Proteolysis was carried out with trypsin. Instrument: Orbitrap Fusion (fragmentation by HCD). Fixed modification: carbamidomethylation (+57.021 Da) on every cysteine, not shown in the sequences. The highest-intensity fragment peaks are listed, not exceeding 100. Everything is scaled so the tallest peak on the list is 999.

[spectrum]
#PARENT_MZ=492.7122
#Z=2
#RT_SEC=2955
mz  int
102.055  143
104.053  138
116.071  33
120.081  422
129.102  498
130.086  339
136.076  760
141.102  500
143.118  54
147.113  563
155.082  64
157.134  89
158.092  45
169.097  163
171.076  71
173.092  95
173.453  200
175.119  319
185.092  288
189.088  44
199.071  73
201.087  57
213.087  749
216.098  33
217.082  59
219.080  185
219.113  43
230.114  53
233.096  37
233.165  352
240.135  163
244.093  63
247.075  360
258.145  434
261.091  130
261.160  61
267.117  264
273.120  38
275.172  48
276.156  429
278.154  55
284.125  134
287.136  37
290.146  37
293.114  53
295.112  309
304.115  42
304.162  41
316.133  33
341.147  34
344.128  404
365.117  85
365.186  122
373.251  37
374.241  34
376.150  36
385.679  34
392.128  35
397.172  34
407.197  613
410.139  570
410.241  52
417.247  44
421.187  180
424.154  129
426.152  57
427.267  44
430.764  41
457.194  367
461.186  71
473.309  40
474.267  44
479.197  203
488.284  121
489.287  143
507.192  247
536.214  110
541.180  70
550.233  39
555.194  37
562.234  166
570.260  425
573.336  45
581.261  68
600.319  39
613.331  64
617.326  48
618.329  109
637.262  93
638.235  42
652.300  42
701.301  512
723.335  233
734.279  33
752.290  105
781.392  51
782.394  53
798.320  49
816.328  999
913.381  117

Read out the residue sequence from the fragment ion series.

From precursor m/z 492.7122 and charge 2+, the neutral mass comes to 983.410 Da.

Beginning at water plus a proton (19.018), read the y ions from the C-terminus:
y1 147.113: +128.095 = K
y2 276.156: +129.043 = E
y3 407.197: +131.041 = M
y4 570.260: +163.063 = Y
y5 701.301: +131.041 = M
y6 816.328: +115.027 = D
y7 913.381: +97.053 = P
Subtract the last y ion from the whole peptide (MH+): 71.04 = A

b series, N-terminal end first, starting from the mass of a proton (1.007):
b2 169.097: +168.090 = a gap (could be A + P, in either order)
b3 284.125: +115.028 = D

The spectrum matches APDMYMEK, whose calculated mass is 983.409 Da.

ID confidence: very strong
Peaks accounted for:
147.113	y1 +K
276.156	y2 +E
407.197	y3 +M
570.260	y4 +Y
701.301	y5 +M
816.328	y6 +D
913.381	y7 +P
457.194	y7 2+
169.097	b2 +AP
284.125	b3 +D
129.102	y1-H2O
130.086	y1-NH3
258.145	y2-H2O
798.320	y6-H2O
141.102	a2
344.128	PDM internal
410.139	DMY internal
424.154	YME internal
426.152	MYM internal
507.192	PDMY internal
541.180	DMYM internal
555.194	MYME internal
638.235	PDMYM internal
102.055	imm. E
104.053	imm. M
136.076	imm. Y